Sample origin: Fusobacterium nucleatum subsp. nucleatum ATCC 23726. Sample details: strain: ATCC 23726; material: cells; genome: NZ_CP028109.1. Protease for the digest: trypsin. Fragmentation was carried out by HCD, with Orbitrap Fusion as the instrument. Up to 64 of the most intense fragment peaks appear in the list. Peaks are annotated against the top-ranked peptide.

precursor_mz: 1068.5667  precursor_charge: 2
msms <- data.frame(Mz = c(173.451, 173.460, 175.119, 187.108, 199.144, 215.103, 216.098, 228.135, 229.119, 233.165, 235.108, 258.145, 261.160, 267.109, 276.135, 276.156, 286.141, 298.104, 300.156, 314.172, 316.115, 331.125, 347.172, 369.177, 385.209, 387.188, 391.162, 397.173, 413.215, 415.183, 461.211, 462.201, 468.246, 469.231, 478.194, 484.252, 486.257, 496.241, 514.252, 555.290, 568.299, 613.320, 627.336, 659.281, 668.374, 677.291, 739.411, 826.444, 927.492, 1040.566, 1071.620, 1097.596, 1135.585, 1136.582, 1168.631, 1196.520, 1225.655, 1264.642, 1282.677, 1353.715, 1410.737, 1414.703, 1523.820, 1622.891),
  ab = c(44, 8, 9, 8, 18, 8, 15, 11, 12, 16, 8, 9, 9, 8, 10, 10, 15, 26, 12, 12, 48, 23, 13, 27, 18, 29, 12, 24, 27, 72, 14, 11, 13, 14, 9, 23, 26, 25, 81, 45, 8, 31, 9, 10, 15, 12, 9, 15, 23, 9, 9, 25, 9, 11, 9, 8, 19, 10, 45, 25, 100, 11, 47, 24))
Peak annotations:
187.108  int(DV-CO)
199.144  int(VV)
215.103  int(DV)
258.145  y2-H2O
267.109  int(HE)
276.156  y2
286.141  int(ADV)
298.104  b3-H2O
314.172  int(DVV)
316.115  b3
385.209  int(ADVV)
387.188  a4
397.173  b4-H2O
413.215  y3
415.183  b4
484.252  y4
486.257  a5
496.241  b5-H2O
514.252  b5
555.290  y5
613.320  b6
668.374  y6
739.411  y7
826.444  y8
927.492  y9
1040.566  y10
1097.596  y11
1168.631  y12
1225.655  y13
1282.677  y14
1353.715  y15
1410.737  y16
1523.820  y17
1622.891  y18
Possible sequences:
#1 EADVVVIGAGGAGLTSAIAAHEK - very high
PTMs: none
Elemental formula: C92H154N26O32
Error: -1.6 ppm
Bonds covered: 19 of 22
Protein match: Urocanate reductase (HMPREF0397_1462, D5RE27)
Species: Fusobacterium nucleatum
Observed mass: 2135.119 Da
Stretches of unproven order: E1-D3, E22-K23